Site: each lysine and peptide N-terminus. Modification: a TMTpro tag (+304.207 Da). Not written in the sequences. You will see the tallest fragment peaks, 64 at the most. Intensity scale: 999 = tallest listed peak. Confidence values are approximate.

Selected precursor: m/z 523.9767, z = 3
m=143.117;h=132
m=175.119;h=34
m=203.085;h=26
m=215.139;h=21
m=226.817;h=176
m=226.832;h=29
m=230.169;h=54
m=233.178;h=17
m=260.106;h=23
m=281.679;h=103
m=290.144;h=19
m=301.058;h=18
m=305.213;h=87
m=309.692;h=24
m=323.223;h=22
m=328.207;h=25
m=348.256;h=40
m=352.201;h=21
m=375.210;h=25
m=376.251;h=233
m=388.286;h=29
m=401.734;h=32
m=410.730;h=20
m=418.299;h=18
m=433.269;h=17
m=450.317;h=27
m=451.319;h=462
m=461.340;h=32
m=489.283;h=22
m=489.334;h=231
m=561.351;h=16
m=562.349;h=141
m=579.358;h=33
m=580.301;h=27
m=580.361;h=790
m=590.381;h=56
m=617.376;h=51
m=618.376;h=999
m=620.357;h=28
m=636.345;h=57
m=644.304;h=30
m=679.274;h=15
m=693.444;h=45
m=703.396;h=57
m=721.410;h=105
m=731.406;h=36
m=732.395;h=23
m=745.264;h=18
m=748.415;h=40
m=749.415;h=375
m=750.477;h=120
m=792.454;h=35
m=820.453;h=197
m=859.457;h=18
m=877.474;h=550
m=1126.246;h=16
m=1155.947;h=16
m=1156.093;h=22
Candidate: AIEMAGIEK
Confidence in the match: 0.99
Modifications: only the fixed ones | Molecular formula: C57[13C]14H122N12[15N]4O20S | Calculated mass: 1568.9093 Da | Error: -0.7 ppm | Intensity explained: 75% | Bonds covered: 8 of 8 | Precursor neutral mass: 1568.908 Da | Order not fixed by the main ion series: none
Fragment annotation:
* 203.085 = internal MA
* 260.106 = internal MAG
* 281.679 = y2-18(2+)
* 305.213 = whole tag
* 348.256 = a1
* 376.251 = b1
* 451.319 = y1
* 461.340 = a2
* 489.334 = b2
* 562.349 = y2-18
* 580.361 = y2
* 590.381 = a3
* 618.376 = b3
* 693.444 = y3
* 731.406 = b4-18
* 749.415 = b4
* 792.454 = a5
* 820.453 = b5
* 859.457 = b6-18
* 877.474 = b6

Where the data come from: Digestion enzyme: trypsin. Data were collected on Orbitrap Fusion Lumos.